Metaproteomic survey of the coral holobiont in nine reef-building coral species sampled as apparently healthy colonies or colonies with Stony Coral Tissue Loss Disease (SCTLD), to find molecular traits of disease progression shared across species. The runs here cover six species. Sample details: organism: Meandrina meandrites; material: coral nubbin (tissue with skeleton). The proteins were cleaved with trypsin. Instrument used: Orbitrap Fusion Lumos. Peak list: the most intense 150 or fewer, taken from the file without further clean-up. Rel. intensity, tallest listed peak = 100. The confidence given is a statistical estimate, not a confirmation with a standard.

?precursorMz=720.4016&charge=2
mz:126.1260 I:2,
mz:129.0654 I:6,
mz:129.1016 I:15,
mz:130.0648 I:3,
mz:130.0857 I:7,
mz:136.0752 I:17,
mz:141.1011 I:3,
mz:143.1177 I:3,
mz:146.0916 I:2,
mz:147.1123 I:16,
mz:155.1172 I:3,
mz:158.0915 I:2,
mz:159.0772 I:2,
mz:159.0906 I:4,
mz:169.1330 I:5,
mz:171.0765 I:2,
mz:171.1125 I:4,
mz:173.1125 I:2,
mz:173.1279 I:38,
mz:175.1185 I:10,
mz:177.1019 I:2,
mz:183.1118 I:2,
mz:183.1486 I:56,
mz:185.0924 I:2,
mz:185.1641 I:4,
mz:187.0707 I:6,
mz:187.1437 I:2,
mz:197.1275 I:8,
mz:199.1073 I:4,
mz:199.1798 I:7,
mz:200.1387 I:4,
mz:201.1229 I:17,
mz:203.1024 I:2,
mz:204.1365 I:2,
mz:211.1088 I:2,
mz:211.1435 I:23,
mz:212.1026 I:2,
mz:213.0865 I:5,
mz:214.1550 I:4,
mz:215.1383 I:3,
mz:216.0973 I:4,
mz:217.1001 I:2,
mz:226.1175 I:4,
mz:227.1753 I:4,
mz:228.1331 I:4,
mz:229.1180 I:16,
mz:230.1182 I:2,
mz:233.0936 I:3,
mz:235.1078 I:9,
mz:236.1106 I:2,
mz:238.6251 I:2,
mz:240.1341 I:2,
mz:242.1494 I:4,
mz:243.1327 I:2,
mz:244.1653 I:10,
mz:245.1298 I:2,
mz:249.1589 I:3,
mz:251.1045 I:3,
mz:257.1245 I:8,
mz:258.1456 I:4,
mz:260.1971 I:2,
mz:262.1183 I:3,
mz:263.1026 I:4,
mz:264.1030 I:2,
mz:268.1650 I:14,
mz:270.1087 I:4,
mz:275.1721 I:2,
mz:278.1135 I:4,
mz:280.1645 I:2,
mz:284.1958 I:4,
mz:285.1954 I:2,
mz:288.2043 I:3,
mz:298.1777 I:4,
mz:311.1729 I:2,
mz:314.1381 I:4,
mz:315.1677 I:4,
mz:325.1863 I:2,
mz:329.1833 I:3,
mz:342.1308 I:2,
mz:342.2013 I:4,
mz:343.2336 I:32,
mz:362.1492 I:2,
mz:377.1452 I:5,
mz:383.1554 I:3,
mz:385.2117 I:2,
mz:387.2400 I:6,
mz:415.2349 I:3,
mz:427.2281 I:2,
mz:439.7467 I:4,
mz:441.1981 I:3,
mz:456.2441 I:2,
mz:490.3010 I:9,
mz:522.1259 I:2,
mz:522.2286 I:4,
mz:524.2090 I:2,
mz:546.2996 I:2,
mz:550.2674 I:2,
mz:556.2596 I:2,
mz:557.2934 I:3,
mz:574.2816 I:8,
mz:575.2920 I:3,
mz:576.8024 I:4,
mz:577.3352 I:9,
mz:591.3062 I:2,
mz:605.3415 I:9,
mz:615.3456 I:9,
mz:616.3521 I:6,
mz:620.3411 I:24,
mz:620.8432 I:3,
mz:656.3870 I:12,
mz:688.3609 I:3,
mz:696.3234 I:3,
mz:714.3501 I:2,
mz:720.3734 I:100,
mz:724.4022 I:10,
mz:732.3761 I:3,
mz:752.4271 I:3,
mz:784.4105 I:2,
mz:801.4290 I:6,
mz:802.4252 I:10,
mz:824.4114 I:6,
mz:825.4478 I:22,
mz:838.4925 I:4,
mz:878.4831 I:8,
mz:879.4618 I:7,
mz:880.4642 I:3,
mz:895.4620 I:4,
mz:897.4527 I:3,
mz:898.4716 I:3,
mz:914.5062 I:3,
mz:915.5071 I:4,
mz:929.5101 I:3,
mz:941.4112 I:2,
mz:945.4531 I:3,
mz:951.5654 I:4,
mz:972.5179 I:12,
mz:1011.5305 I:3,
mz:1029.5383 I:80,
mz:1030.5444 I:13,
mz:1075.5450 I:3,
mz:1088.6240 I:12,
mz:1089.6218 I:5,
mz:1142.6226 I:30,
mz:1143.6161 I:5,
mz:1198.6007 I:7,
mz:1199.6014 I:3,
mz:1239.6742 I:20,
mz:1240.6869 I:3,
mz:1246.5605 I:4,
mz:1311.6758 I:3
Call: SLPLGFTFSFPVK, 0.99
PTMs: none | Elemental formula: C72H106N14O17 | Theoretical neutral mass: 1438.7860 Da | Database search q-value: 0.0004 | Measured neutral mass: 1438.789 Da | Stretches of unproven order: S1-L2, P11-V12
Peak assignments:
y(1)-H2O: 129.1016
y(1)-NH3: 130.0857
internal LG-CO: 143.1177
y(1): 147.1123
internal PV-CO: 169.1330
internal LG: 171.1125
a(2): 173.1279
b(2)-H2O: 183.1118
internal LP-CO: 183.1486
internal PV: 197.1275
b(2): 201.1229
internal LP: 211.1435
internal FS: 235.1078
internal FS isotope: 236.1106
internal FP: 245.1298
internal PLG: 268.1650
b(3)-H2O: 280.1645
b(3): 298.1777
y(3): 343.2336
internal PLGF: 415.2349
y(4): 490.3010
y(5): 577.3352
b(6): 615.3456
b(6) isotope: 616.3521
y(11) 2+: 620.3411
y(11) 2+ isotope: 620.8432
y(6): 724.4022
y(7): 825.4478
y(8): 972.5179
y(9)-H2O: 1011.5305
y(9): 1029.5383
y(9) isotope: 1030.5444
y(10): 1142.6226
y(10) isotope: 1143.6161
y(11): 1239.6742
y(11) isotope: 1240.6869